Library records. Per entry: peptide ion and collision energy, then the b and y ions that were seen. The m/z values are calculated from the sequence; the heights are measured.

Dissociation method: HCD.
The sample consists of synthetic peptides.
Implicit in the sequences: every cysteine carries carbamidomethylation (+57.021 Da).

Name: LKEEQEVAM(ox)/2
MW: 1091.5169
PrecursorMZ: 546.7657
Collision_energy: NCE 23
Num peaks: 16
166.053 829 y1+
237.090 999 y2+
242.186 100 b2+
336.159 140 y3+
371.229 30 b3+
428.724 20 b7++
464.243 70 b8++
465.201 130 y4+
500.271 80 b4+
593.260 80 y5+
628.330 130 b5+
757.373 160 b6+
851.345 90 y7+
856.441 669 b7+
927.478 609 b8+
979.440 20 y8+

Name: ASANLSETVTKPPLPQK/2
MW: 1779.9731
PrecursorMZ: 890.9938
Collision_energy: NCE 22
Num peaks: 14
372.224 444 y3+
457.241 111 b5+
679.414 999 y6+
776.441 111 y14++
807.509 222 y7+
873.431 222 b9+
908.556 444 y8+
974.479 111 b10+
1007.625 222 y9+
1102.574 333 b11+
1108.672 333 y10+
1237.715 222 y11+
1324.747 444 y12+
1409.763 444 b14+

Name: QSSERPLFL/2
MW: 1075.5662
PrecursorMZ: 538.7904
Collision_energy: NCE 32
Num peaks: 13
132.102 588 y1+
216.098 110 b2+
279.170 534 y2+
399.709 27 b7++
473.243 397 b8++
489.307 96 y4+
588.274 68 b5+
645.408 205 y5+
774.451 178 y6+
798.410 192 b7+
861.483 999 y7+
945.479 123 b8+
948.515 561 y8+

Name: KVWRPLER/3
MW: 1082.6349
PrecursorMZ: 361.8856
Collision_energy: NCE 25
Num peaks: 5
175.119 50 y1+
335.703 10 y5++
428.743 549 y6++
478.277 999 y7++
514.298 60 y4+

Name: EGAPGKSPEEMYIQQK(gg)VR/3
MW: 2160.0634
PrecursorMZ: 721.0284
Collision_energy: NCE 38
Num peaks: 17
175.119 270 y1+
187.071 240 b2+
258.108 60 b3+
274.187 150 y2+
516.325 230 y3+
540.278 30 b6+
644.384 559 y4+
772.442 999 y5+
853.405 50 b9+
885.526 549 y6+
982.448 130 b10+
1048.590 340 y7+
1113.488 90 b11+
1179.630 110 y8+
1308.673 40 y9+
1534.768 110 y11+
1621.800 30 y12+

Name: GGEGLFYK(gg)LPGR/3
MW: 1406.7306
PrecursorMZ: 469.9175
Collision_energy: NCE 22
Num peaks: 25
115.050 70 b2+
165.100 130 y3++
175.119 20 y1+
221.642 20 y4++
232.140 30 y2+
244.093 40 b3+
301.114 20 b4+
329.193 999 y3+
342.711 160 y5++
414.198 50 b5+
424.243 150 y6++
442.277 250 y4+
483.738 60 b8++
497.777 200 y7++
540.280 40 b9++
554.319 30 y8++
561.267 50 b6+
582.830 160 y9++
647.351 100 y10++
684.415 70 y5+
724.330 50 b7+
847.478 40 y6+
966.468 170 b8+
994.547 10 y7+
1079.552 40 b9+

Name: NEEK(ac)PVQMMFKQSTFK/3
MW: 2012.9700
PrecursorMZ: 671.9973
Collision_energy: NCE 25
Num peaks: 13
244.093 140 b2+
373.135 60 b3+
543.241 70 b4+
638.315 30 y10++
687.849 20 y11++
736.375 999 y12++
821.428 350 y13++
885.483 30 y7+
885.950 490 y14++
950.471 30 y15++
1147.564 10 y9+
1275.622 10 y10+
1471.744 30 y12+

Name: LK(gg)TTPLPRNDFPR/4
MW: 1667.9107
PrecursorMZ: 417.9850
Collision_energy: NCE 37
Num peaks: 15
175.119 340 y1+
272.172 150 y2+
356.229 70 b2+
402.709 20 y6++
419.240 480 y3+
451.236 999 y7++
457.277 80 b3+
507.778 100 y8++
534.267 30 y4+
556.304 470 y9++
558.325 150 b4+
606.828 20 y10++
648.310 120 y5+
657.352 30 y11++
901.464 10 y7+

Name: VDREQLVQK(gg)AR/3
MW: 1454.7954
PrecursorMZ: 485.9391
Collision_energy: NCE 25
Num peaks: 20
175.119 20 y1+
246.156 90 y2+
308.680 60 y4++
314.656 80 b5++
358.214 90 y5++
371.204 170 b3+
420.732 60 b7++
484.762 10 b8++
488.294 270 y3+
500.246 20 b4+
605.831 20 b9++
616.353 999 y4+
621.357 40 y9++
628.305 250 b5+
678.871 120 y10++
715.421 210 y5+
741.389 629 b6+
828.505 30 y6+
840.457 150 b7+
968.516 30 b8+

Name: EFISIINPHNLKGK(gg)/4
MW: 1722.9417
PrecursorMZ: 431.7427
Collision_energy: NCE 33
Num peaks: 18
261.156 200 y1+
277.118 170 b2+
318.177 200 y2+
390.202 40 b3+
405.733 719 y6++
446.272 160 y3+
454.259 999 y7++
477.234 30 b4+
511.281 210 y8++
559.356 140 y4+
567.823 400 y9++
624.365 50 y10++
667.881 140 y11++
673.399 370 y5+
810.458 160 y6+
907.511 460 y7+
1021.554 70 y8+
1134.638 30 y9+

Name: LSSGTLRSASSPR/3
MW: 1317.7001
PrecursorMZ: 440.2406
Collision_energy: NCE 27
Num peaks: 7
201.123 80 b2+
437.249 10 y8++
487.773 20 y9++
516.283 100 y10++
559.799 909 y11++
603.315 999 y12++
604.305 180 y6+